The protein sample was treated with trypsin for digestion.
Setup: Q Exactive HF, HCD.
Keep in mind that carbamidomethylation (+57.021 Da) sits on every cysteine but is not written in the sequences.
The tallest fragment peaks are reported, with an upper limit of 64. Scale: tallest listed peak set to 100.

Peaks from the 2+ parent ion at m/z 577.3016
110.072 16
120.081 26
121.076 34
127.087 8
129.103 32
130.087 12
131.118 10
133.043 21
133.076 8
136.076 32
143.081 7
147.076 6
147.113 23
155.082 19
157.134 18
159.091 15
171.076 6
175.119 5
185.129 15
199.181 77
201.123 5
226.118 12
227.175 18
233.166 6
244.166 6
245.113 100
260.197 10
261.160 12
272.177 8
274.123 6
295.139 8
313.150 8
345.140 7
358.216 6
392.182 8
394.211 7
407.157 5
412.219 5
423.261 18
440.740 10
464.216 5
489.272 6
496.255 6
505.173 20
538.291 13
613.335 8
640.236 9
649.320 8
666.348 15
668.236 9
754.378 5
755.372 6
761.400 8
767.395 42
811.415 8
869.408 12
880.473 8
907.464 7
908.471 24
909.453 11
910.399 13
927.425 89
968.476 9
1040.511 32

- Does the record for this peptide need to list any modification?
  None.

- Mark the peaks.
  927.425	y7
199.181	a2
767.395	y6
136.076	Imm-Y
129.103	y1-H2O
1040.511	y8
147.113	y1
133.043	Imm-C(cam)
505.173	int CTQD
423.261	y3
227.175	b2
666.348	y5
538.291	y4
910.399	y7-NH3
130.087	y1-NH3
260.197	y2
392.182	int DYL
649.320	y5-NH3
345.140	int TQD
407.157	int QDY
464.216	y7^2

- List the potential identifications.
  {"ILCTQDYLK": "very strong"}

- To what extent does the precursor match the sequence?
  Error in ppm: +3.2 (calculated m/z 577.2997).

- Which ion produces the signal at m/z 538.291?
  m/z 538.291 corresponds to y4, i.e. the last 4 residues (DYLK), charge 1+.